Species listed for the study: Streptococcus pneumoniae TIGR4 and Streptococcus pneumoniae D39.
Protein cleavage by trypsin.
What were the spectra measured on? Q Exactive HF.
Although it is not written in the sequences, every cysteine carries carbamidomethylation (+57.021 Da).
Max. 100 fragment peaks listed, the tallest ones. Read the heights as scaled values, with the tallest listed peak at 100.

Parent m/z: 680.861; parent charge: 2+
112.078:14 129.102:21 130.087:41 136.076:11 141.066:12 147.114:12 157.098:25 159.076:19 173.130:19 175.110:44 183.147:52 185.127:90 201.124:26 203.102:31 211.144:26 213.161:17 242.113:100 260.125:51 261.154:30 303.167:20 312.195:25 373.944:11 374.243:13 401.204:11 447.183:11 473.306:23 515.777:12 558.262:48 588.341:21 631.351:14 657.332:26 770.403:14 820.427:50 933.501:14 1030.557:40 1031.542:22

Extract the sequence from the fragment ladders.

The precursor is at m/z 680.861, its charge is 2+, and its neutral mass is 1359.707 Da.

The y series is read from the C-terminus and starts from water plus a proton (19.018):
y1 147.114: +128.096 = K
y2 261.154: +114.040 = N
y3 374.243: +113.089 = L/I
y4 473.306: +99.063 = V
y5 588.341: +115.035 = D
y7 820.427: +232.086 = a gap that could be M + T
y8 933.501: +113.074 = L/I
y9 1030.557: +97.056 = P
Remainder from the last y ion to MH+: 330.16 = an unresolved gap

b series read N-terminus first; origin at a proton (1.007):
b2 203.102: +202.095 = a gap that could be A + M, or T + T
b3 260.125: +57.023 = G

Between the cleavages of b 260.125 and y 1030.557, by the precursor mass: 71.04 = A

Result: [gap 202.095]GAPL[gap 232.086]DVLNK, incomplete where a mass is shown. L = Leu or Ile.

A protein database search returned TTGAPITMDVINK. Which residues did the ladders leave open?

The gap of 202.095 is TT, calculated 202.095.
The gap of 232.086 is TM, calculated 232.088.
Total: 1359.707 Da calculated, 1359.707 Da from the precursor.

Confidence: high
Annotation:
147.114,y1
261.154,y2
374.243,y3
473.306,y4
588.341,y5
820.427,y7
933.501,y8
1030.557,y9
515.777,y9 2+
203.102,b2
260.125,b3
129.102,y1-H2O
130.087,y1-NH3
242.113,b3-H2O
175.110,a2
141.066,internal TG-H2O
159.076,internal TG
183.147,internal PI-CO
211.144,internal PI
213.161,internal VI
558.262,internal PITMD